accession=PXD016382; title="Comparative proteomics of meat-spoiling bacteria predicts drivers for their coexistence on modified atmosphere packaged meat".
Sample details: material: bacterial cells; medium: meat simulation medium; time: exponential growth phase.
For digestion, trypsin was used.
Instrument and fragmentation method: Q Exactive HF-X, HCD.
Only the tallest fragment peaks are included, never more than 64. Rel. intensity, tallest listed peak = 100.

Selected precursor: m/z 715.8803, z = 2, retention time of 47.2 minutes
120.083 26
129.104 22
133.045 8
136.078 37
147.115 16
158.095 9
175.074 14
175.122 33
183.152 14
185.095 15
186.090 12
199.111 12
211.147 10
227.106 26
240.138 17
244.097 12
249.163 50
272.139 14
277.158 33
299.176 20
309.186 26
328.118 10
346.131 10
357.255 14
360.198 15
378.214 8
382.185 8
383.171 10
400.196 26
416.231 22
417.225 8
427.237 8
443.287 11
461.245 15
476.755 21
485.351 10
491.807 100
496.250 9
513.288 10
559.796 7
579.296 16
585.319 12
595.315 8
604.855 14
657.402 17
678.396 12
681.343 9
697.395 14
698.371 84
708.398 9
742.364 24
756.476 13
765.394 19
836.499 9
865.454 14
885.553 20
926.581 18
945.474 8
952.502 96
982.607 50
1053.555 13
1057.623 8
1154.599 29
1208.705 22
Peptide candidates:
  YLTTPIYYPSGR: very high
Monoisotopic mass: 1429.7242 Da
Precursor error: +15.3 ppm
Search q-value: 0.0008
Protein's organism: Brochothrix thermosphacta
Observed mass: 1429.746 Da
Fragment assignments: 136.078 Imm-Y, 158.095 y1-17, 175.122 y1, 249.163 a2, 277.158 b2, 360.198 b3-18, 416.231 y4, 461.245 b4-18, 476.755 y8(2+), 579.296 y5, 742.364 y6, 952.502 y8, 1053.555 y9, 1154.599 y10